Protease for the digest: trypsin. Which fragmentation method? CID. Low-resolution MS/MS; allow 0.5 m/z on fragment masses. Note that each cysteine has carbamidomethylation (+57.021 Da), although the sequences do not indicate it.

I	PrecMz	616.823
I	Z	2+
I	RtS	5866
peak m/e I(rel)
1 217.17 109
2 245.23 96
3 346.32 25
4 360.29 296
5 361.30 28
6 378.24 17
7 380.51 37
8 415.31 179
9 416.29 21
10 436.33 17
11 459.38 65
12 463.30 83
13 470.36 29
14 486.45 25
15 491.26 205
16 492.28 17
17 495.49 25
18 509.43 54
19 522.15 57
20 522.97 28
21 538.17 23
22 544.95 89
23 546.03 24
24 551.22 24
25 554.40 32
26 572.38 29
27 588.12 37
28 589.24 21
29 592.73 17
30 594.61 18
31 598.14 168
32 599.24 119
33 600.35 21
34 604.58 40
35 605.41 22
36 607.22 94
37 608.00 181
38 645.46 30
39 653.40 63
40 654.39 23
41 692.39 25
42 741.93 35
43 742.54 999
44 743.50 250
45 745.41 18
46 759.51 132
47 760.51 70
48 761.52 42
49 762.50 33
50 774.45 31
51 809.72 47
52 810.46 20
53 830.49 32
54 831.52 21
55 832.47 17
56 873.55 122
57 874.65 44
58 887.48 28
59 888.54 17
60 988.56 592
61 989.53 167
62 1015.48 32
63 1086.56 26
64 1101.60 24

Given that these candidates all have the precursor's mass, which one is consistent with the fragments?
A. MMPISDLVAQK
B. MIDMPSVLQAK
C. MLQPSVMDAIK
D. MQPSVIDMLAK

MIDMPSVLQAK, choice B. Matched b and y fragment ions: 9 for A, 16 for B, 6 for C and 4 for D.

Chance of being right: 0.99
Assignments:
217.17,a2
245.23,b2
346.32,y3
360.29,b3
361.30,b3 iso1
459.38,y4
463.30,a4
491.26,b4
492.28,b4 iso1
608.00,prec-H2O(2+)
645.46,y6
742.54,y7
743.50,y7 iso1
774.45,b7
873.55,y8
874.65,y8 iso1
887.48,b8
888.54,b8 iso1
988.56,y9
989.53,y9 iso1
1015.48,b9
1086.56,b10
1101.60,y10